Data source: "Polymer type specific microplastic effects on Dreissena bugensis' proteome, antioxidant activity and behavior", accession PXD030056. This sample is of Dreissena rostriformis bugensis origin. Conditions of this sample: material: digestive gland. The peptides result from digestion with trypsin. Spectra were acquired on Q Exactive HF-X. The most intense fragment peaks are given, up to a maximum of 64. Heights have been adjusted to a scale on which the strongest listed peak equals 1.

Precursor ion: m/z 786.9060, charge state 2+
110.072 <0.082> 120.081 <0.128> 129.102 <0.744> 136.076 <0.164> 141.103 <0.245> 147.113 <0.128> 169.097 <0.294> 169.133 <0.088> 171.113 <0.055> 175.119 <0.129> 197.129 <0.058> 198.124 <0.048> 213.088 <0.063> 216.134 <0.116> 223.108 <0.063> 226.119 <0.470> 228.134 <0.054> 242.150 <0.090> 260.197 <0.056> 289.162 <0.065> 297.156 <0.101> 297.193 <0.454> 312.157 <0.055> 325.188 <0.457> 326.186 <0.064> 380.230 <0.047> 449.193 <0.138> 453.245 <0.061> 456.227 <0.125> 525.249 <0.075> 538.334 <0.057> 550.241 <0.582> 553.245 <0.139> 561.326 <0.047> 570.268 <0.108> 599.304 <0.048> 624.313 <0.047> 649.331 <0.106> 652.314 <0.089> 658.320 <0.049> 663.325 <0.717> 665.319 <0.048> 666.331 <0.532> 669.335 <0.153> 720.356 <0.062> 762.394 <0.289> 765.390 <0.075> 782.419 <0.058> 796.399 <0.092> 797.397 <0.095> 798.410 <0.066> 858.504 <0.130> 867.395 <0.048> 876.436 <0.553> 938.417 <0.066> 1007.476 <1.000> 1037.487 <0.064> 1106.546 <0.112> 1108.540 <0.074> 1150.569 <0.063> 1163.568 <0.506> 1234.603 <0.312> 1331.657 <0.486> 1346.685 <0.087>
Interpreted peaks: [(141.10, "PA-CO internal"), (169.10, "PA internal"), (171.11, "GI internal"), (175.12, "y1+"), (226.12, "PAG internal"), (228.13, "AGV internal"), (242.15, "b3+"), (289.16, "y2+"), (325.19, "PAGV internal"), (456.23, "PAGVM internal"), (570.27, "PAGVMN internal"), (663.33, "y5+"), (666.33, "y12++"), (762.39, "y6+"), (876.44, "y7+"), (1007.48, "y8+"), (1106.55, "y9+"), (1163.57, "y10+"), (1234.60, "y11+"), (1331.66, "y12+")]
Suggested sequence: AGIPAGVMNVVTC[+71.0371]NR (leaning)
Measured neutral mass: 1571.797 Da